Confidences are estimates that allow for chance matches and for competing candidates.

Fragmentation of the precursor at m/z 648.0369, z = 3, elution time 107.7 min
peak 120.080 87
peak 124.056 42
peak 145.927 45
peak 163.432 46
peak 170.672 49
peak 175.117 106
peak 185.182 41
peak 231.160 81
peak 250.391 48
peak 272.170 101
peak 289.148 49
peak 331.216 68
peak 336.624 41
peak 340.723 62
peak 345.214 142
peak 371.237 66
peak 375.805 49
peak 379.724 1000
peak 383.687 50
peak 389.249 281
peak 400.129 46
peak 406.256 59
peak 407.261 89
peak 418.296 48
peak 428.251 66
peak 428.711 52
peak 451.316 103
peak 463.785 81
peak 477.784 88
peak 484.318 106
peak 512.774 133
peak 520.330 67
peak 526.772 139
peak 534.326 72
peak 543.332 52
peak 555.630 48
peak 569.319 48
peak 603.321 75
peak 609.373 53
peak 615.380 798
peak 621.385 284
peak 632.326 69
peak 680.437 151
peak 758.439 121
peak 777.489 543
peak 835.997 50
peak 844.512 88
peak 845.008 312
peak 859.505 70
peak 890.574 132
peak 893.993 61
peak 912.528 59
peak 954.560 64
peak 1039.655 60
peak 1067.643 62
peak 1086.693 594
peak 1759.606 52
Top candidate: (tmtpro)-RVES(ph)PVLPPVLVPR
Confidence: 99%
Calculated monoisotopic mass: 1941.1137 Da; Precursor error: -12.8 ppm; Intensity explained: 66%; Cleavages seen: 10 of 13; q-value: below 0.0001
Identified fragments: 175.12 y1, 231.16 b1^2+, 272.17 y2, 340.72 y6^2+, 345.21 b3^2+, 371.24 y3, 379.72 b4-H3PO4^2+, 389.25 y7^2+, 407.26 PVLP internal, 428.25 b5-H3PO4^2+, 428.71 b4^2+, 477.78 b6-H3PO4^2+, 484.32 y4, 526.77 b6^2+, 534.33 b7-H3PO4^2+, 615.38 p-H3PO4^3+, 680.44 y6, 758.44 b4-H3PO4, 777.49 y7, 890.57 y8, 954.56 b6-H3PO4, 1067.64 b7-H3PO4, 1086.69 y10

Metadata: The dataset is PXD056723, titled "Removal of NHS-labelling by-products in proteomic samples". Organisms in this study: Homo sapiens and Bos taurus. The sample was digested using trypsin. Setup: Orbitrap Ascend, HCD.